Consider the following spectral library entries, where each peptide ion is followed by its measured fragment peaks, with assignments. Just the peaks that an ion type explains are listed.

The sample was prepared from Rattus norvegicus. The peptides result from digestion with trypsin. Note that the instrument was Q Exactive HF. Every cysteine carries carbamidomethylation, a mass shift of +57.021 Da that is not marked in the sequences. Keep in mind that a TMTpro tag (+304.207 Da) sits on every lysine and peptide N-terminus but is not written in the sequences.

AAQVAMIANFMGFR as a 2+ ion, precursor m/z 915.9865
    120.081	4 immonium F
    175.119	2 y1
    305.215	3 intact tag
    348.257	17 a1
    376.252	4 b1
    447.289	2 b2
    575.348	3 b3
    674.418	2 b4
    745.453	3 b5
    842.398	1 y7
    876.493	3 b6
    989.577	1 b7
    1060.615	1 b8
    1157.557	4 y10
    1256.629	3 y11
    1384.688	3 y12
    1455.724	5 y13
    1830.968	100 precursor
Match confidence: high, 99%

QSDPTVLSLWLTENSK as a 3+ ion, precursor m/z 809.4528
    159.092	55 immonium W
    173.128	4 TV-CO internal
    181.097	8 PT-H2O internal
    183.113	3 TV-H2O internal
    197.128	7 LT-H2O internal
    199.108	4 PT internal
    201.123	6 TV internal
    215.139	4 LT internal
    231.098	4 TE internal
    272.176	11 LW-CO internal
    300.171	11 LW internal
    305.215	16 intact tag
    387.203	4 SLW internal
    433.273	10 b1
    451.320	56 y1
    520.305	5 b2
    538.352	39 y2
    635.332	83 b3
    635.370	9 y3-NH3
    652.396	54 y3
    732.386	11 b4
    763.428	7 y4-H2O
    764.410	11 y4-NH3
    781.438	39 y4
    805.440	10 a5
    815.422	90 b5-H2O
    833.433	92 b5
    864.475	5 y5-H2O
    865.459	19 y5-NH3
    882.486	81 y5
    896.507	6 y13++
    904.508	11 a6
    914.491	97 b6-H2O
    932.502	94 b6
    977.562	4 y6-H2O
    978.546	10 y6-NH3
    995.570	34 y6
    1045.586	49 b7
    1114.608	100 b8-H2O
    1132.618	42 b8
    1164.630	8 y7-NH3
    1181.651	18 y7
    1217.709	4 a9
    1227.691	28 b9-H2O
    1245.704	28 b9
    1381.778	10 y9
    1431.782	32 b10
Match confidence: high, 99%

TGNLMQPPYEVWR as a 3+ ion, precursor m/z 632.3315
    136.076	4 immonium Y
    158.092	1 y1-NH3
    159.092	3 immonium W
    172.072	1 GN internal
    175.119	9 y1
    233.129	5 PY-CO internal
    260.107	3 MQ internal
    261.124	3 PY internal
    293.114	1 YE internal
    305.215	5 intact tag
    344.172	2 y2-NH3
    358.176	1 PPY internal
    361.198	3 y2
    390.167	7 PYE internal
    406.262	6 b1
    460.267	6 y3
    463.284	5 b2
    487.219	6 PPYE internal
    489.235	3 PYEV internal
    549.332	6 a3
    577.327	70 b3
    586.288	4 PPYEV internal
    589.309	7 y4
    662.416	19 a4
    690.411	66 b4
    752.373	13 y5
    772.365	2 PPYEVW internal
    793.457	5 a5
    804.426	1 b5-NH3
    821.451	21 b5
    832.400	2 y6-NH3
    849.425	52 y6
    921.516	2 a6
    928.468	2 y7-H2O
    929.453	8 y7-NH3
    946.479	100 y7
    949.510	7 b6
    1056.527	4 y8-H2O
    1057.512	14 y8-NH3
    1074.537	12 y8
    1205.578	2 y9
Match confidence: high, 99%

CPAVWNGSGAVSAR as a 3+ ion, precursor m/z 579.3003
    141.102	2 PA-CO internal
    158.092	4 y1-NH3
    159.077	1 SA internal
    159.092	84 immonium W
    169.097	2 PA internal
    172.072	2 NG internal
    175.119	16 y1
    216.098	1 SGA internal
    229.129	2 y2-NH3
    246.156	3 y2
    273.119	3 GSGA internal
    286.155	2 VW internal
    301.129	5 WN internal
    305.214	12 intact tag
    316.162	5 y3-NH3
    333.188	9 y3
    358.151	2 WNG internal
    432.256	10 y4
    437.250	6 a1
    465.245	100 b1
    503.294	7 y5
    560.315	27 y6
    562.298	14 b2
    605.340	20 a3
    633.335	100 b3
    686.358	4 y8-H2O
    687.342	2 y8-NH3
    704.368	60 y8
    704.411	14 a4
    732.404	71 b4
    800.401	4 y9-H2O
    801.384	18 y9-NH3
    818.411	64 y9
    918.483	8 b5
    986.480	4 y10-H2O
    987.464	23 y10-NH3
    1004.491	40 y10
    1086.532	4 y11-NH3
    1089.547	3 b7
    1103.560	6 y11
Match confidence: high, 99%

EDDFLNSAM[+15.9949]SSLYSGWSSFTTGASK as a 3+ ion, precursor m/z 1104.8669
    120.081	8 immonium F
    136.076	10 immonium Y
    159.092	20 immonium W
    217.064	5 M[+15.9949]S-H2O internal
    219.080	4 AM[+15.9949] internal
    235.075	5 M[+15.9949]S internal
    244.108	3 GW internal
    251.103	3 YS internal
    288.104	3 SAM[+15.9949]-H2O internal
    305.215	7 intact tag
    306.112	5 SAM[+15.9949] internal
    331.140	5 SGW internal
    420.155	5 NSAM[+15.9949] internal
    434.257	7 b1
    451.320	41 y1
    538.352	71 y2
    549.284	9 b2
    609.390	29 y3
    664.311	34 b3
    666.411	80 y4
    749.449	4 y5-H2O
    767.459	60 y5
    783.384	6 a4
    811.380	57 b4
    850.496	6 y6-H2O
    868.506	70 y6
    896.468	8 a5
    924.464	100 b5
    997.565	3 y7-H2O
    1010.513	6 a6
    1015.575	30 y7
    1020.496	3 b6-H2O
    1038.507	76 b6
    1084.598	5 y8-H2O
    1097.549	5 a7
    1102.608	38 y8
    1107.528	48 b7-H2O
    1125.539	59 b7
    1168.583	5 a8
    1171.629	8 y9-H2O
    1178.564	76 b8-H2O
    1189.639	53 y9
    1196.576	69 b8
    1279.614	10 b9-CH4SO
    1343.613	56 b9
    1366.646	5 b10-CH4SO
    1375.720	10 y10
    1402.645	5 a10
    1412.631	12 b10-H2O
    1414.738	2 y11-H2O
    1430.645	15 b10
    1432.745	18 y11
    1453.678	4 b11-CH4SO
    1499.665	23 b11-H2O
    1517.675	11 b11
    1519.778	21 y12
    1566.762	4 b12-CH4SO
    1602.765	3 a12
    1612.749	22 b12-H2O
    1630.761	15 b12
    1682.836	12 y13
    1729.825	6 b13-CH4SO
    1793.822	7 b13
    1880.856	2 b14
    1937.877	3 b15
    2059.956	3 b16-CH4SO
    2123.951	3 b16
    2210.983	3 b17
Match confidence: high, 99%